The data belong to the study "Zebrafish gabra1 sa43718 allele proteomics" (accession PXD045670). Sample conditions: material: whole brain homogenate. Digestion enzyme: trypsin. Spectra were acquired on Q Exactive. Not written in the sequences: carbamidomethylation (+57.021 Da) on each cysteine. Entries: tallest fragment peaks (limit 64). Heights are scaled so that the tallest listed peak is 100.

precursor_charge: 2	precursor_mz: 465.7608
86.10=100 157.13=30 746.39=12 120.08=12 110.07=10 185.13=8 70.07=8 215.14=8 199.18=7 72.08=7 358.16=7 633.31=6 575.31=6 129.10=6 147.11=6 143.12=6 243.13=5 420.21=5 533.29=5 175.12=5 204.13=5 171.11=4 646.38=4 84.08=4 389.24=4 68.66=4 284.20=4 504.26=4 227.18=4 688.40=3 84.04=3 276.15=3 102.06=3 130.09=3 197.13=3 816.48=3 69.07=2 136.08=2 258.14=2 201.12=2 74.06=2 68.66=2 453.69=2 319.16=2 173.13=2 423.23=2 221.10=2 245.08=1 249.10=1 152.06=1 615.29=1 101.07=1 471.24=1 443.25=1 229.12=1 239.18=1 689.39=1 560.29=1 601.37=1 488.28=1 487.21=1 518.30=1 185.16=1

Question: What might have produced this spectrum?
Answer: ALLEDLEK (almost certain)

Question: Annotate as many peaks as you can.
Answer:
mz,ion
84.04,imm(E-H2O)
84.08,imm(K-NH3)
86.10,imm(L/I)
102.06,imm(E)
129.10,y1-H2O
130.09,y1-NH3
147.11,y1
157.13,a2
185.13,b2
199.18,int(LL-CO)
201.12,int(DL-CO)
215.14,int(LE-CO)
227.18,int(LL)
229.12,int(DL)
243.13,int(LE)
245.08,int(ED)
258.14,y2-H2O
276.15,y2
358.16,int(LED)
389.24,y3
471.24,int(LLED)
487.21,int(EDLE)
504.26,y4
615.29,y5-H2O
633.31,y5
746.39,y6
Apparently also in the isolation window: IGILITDGK [z=2] - b2 171.11, y2 204.13, b3 284.20, y3 319.16, y4 420.21, y5 533.29, y6 646.38, y8 816.48